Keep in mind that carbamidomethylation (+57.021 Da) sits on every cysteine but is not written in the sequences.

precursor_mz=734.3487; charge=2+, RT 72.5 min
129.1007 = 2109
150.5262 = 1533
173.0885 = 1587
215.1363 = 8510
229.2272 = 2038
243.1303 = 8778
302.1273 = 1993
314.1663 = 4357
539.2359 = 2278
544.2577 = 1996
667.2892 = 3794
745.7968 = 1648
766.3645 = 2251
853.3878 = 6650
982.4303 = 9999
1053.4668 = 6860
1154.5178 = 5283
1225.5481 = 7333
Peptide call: LEATAESVQCFGR
Chance of being right: 0.99
Theoretical neutral mass: 1466.6824 Da; Precursor error: +0.3 ppm; Explained intensity: 86%; Cleavages seen: 8 of 12; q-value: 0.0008; Precursor neutral mass: 1466.683 Da; Residues the ladder does not order: L1-E2, C10-R13
Annotated peaks:
173.0885 → internal AT
215.1363 → a2+
243.1303 → b2+
314.1663 → b3+
539.2359 → y4+
667.2892 → y5+
766.3645 → y6+
853.3878 → y7+
982.4303 → y8+
1053.4668 → y9+
1154.5178 → y10+
1225.5481 → y11+

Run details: RNA-centric pull-down of plant proteins with RNA fragment baits; proteomic LC-MS/MS on an Orbitrap Exploris 480. The digest was prepared with trypsin. Instrument used: Orbitrap Exploris 480. Fragmentation used: HCD.